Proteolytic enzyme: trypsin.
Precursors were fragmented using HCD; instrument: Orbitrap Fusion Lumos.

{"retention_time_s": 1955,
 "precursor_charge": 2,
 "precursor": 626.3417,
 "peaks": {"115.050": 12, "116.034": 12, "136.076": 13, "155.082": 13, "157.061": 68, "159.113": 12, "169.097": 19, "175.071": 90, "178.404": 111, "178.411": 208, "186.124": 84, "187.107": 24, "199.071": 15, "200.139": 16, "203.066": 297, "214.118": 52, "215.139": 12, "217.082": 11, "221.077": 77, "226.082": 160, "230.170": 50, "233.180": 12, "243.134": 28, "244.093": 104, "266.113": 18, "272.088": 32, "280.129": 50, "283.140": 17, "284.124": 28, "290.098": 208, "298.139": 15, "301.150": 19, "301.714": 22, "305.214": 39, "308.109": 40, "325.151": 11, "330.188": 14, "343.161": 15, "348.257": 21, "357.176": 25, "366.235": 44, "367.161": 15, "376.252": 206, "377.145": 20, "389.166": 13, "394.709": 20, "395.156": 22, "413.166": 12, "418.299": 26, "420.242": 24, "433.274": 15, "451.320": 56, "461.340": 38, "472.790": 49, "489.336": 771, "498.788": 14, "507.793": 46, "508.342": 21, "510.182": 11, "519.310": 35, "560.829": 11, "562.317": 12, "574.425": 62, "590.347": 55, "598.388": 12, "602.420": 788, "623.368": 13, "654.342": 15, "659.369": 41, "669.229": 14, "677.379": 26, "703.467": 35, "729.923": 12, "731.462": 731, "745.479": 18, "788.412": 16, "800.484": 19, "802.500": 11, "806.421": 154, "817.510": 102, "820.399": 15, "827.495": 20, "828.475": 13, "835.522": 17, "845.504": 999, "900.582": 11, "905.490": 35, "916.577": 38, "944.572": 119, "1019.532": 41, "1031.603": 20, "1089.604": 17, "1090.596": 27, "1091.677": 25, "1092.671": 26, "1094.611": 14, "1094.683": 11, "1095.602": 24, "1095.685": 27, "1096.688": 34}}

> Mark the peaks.
221.08: y2 +DS, 308.11: y3 +S, 376.25: b1 +[+304.2071]-A, 489.34: b2 +L, 602.42: b3 +I, 731.46: b4 +E, 845.50: b5 +N, 944.57: b6 +V, 1031.60: b7 +S, 203.07: y2-H2O, 290.10: y3-H2O, 389.17: y4-H2O, 827.50: b5-H2O, 828.48: b5-NH3, 348.26: a1, 461.34: a2, 574.43: a3, 703.47: a4, 817.51: a5, 916.58: a6, 159.11: int(VS-CO), 169.10: int(VS-H2O), 186.12: int(NV-CO), 187.11: int(VS), 214.12: int(NV), 215.14: int(IE-CO), 226.08: int(EN-H2O), 243.13: int(IE), 244.09: int(EN), 283.14: int(NVS-H2O), 301.15: int(NVS), 325.15: int(ENV-H2O), 343.16: int(ENV), 357.18: int(IEN), 305.21: cleaved tag

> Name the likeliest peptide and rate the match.
[+304.2071]-ALIENVSDS (near certain, 99%)

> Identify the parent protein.
Mitochondrial fission regulator 1 (MTFR1, Q15390), residues 325 to 333.

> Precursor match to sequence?
The m/z calculates to 626.3412, so the error is +0.8 ppm.

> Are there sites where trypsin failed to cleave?
Zero missed sites.

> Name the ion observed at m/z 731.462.
The peak at m/z 731.462 is the ion b4, which here means the first 4 residues (ALIE), charge 1+.